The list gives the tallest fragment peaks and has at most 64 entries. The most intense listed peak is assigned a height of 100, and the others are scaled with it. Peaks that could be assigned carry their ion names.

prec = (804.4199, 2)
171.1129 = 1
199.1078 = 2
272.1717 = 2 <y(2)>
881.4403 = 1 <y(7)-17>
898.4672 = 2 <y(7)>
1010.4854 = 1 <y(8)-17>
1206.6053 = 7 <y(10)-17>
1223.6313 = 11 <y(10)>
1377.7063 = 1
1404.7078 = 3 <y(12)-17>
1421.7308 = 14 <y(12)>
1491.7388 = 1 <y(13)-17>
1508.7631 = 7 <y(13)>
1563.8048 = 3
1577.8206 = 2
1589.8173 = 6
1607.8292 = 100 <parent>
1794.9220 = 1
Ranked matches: {"VSPTPVENC[Carbamidomethyl]PVRPR": "90%"}
Calculated monoisotopic mass: 1606.8250 Da
Precursor error: +0.2 ppm
Share of listed intensity explained: 90%
Backbone bonds with an ion: 5 of 13
Precursor neutral mass: 1606.825 Da
Specificity: one end was not made by the enzyme

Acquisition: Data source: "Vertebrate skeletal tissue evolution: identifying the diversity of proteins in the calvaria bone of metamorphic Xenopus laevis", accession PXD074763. This sample is of Xenopus laevis origin. Sample details: material: calvaria bone (frontoparietal); time: stage NF60 (metamorphic tadpole). The peptides come from proteins digested with trypsin. MS instrument: Q Exactive HF-X. Peaks come from MaxQuant's processed lists, in which most multiply charged fragments are given as 1+.